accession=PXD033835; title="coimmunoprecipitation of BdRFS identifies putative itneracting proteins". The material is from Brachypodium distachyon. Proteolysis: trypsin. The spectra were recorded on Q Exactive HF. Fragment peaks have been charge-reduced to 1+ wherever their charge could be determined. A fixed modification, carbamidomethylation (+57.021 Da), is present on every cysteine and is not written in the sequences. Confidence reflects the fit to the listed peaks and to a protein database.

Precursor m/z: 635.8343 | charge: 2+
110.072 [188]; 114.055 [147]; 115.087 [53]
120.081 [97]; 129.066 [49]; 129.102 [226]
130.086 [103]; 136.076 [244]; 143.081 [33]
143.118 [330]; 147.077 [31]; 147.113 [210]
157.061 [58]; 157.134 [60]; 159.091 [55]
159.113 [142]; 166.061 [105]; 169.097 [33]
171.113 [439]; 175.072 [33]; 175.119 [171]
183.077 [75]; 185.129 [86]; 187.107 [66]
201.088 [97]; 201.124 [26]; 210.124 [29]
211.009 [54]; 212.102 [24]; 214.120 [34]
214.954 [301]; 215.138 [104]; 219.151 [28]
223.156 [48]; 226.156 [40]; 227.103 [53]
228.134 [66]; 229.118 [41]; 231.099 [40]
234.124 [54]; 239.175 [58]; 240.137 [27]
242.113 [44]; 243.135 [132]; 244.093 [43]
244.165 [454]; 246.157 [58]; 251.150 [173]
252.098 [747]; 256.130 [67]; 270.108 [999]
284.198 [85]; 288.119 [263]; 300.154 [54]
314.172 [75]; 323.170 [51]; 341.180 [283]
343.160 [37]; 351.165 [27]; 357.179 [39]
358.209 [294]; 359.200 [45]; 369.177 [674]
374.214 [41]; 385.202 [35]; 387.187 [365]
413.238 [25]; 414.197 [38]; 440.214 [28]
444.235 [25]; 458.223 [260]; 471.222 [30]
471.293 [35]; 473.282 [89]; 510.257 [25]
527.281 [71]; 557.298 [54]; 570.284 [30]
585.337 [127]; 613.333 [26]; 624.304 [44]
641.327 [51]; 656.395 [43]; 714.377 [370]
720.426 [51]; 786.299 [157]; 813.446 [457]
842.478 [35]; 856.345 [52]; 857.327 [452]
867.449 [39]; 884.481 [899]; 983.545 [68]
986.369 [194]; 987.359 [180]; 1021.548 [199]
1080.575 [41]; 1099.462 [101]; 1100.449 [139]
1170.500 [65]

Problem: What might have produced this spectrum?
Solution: (ac)-ASSVAVENLNPK
Confidence: 99%
Lower-ranked matches: n/a

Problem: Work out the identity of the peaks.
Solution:
y1: 147.113
y2: 244.165
y3: 358.209
y4: 471.293
y5: 585.337
y6: 714.377
y7: 813.446
y8: 884.481
y9: 983.545
b1: 114.055
b2: 201.088
b3: 288.119
b4: 387.187
b5: 458.223
b6: 557.298
y1-H2O: 129.102
y1-NH3: 130.086
y2-H2O: 226.156
y3-NH3: 341.180
y8-NH3: 867.449
y10-NH3++: 527.281
b2-H2O: 183.077
b3-H2O: 270.108
b4-H2O: 369.177
b5-H2O: 440.214
internal VA-CO: 143.118
internal SS-CO: 147.077
internal SS-H2O: 157.061
internal SV-CO: 159.113
internal SV-H2O: 169.097
internal VA: 171.113
internal SS: 175.072
internal SV: 187.107
internal VE-CO: 201.124
internal NP: 212.102
internal NL: 228.134
internal VE: 229.118
internal EN: 244.093
internal AVE: 300.154
internal VEN: 343.160
internal ENL: 357.179
internal AVEN: 414.197
internal ENLN: 471.222

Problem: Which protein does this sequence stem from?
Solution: Alanine aminotransferase 2 (LOC100825019, I1I3L2), residues 2 to 13.

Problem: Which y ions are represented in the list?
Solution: y1, y2, y3, y4, y5, y6, y7, y8 and y9.